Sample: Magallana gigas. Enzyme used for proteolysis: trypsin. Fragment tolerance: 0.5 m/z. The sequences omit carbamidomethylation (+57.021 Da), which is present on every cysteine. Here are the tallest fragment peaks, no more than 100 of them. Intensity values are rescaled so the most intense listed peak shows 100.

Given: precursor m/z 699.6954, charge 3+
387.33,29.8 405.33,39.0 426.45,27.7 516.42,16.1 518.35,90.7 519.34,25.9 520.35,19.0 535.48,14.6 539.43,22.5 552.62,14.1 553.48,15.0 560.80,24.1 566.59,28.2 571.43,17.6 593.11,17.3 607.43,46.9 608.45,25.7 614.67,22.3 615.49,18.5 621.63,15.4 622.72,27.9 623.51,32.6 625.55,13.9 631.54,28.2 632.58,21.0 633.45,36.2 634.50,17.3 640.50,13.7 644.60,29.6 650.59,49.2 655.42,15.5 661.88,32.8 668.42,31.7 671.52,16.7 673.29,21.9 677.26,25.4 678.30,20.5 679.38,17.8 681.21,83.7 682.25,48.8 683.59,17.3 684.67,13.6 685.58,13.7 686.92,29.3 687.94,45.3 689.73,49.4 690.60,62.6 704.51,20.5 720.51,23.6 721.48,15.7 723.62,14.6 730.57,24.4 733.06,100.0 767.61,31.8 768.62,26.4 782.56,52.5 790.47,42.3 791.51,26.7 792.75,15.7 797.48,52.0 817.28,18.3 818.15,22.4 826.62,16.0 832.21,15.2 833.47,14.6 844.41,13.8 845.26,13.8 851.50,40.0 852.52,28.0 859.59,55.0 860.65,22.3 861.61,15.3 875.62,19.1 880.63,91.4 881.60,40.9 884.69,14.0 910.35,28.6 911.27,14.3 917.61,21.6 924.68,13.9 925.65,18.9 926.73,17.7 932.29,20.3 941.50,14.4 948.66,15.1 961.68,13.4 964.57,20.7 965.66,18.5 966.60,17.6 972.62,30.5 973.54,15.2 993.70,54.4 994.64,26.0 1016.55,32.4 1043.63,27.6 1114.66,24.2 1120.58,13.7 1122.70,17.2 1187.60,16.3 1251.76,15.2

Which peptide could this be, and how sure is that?
SFISVVSQEPILFDCSIR
P(correct): 99%
Alternative assignments: none

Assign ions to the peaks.
y12^2+ 733.06, y6 797.48, y11^2+ 689.73, y5 650.59, b6 633.45, y7 910.35, y9^2+ 560.80, b7 720.51, y16^2+ 932.29, y15^2+ 875.62, b6 13C 634.50, b11 1187.60, b5-H2O 516.42, y14^2+ 832.21, y4 535.48, y7 13C 911.27, y10^2+ 625.55, y9 1120.58

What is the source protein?
Multidrug resistance protein 1 (CGI_10017999, K1QDF1), residues 1130 to 1147 (other genes whose proteins hold it: 2).

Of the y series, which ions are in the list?
y4, y5, y6, y7, y9, y10, y11, y12, y14, y15 and y16.

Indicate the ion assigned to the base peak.
Assignment for m/z 733.06: y12^2+, i.e. the last 12 residues (SQEPILFDCSIR), charge 2+.

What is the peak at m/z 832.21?
Peak m/z 832.21 -> y14^2+: the last 14 residues (VVSQEPILFDCSIR), charge 2+.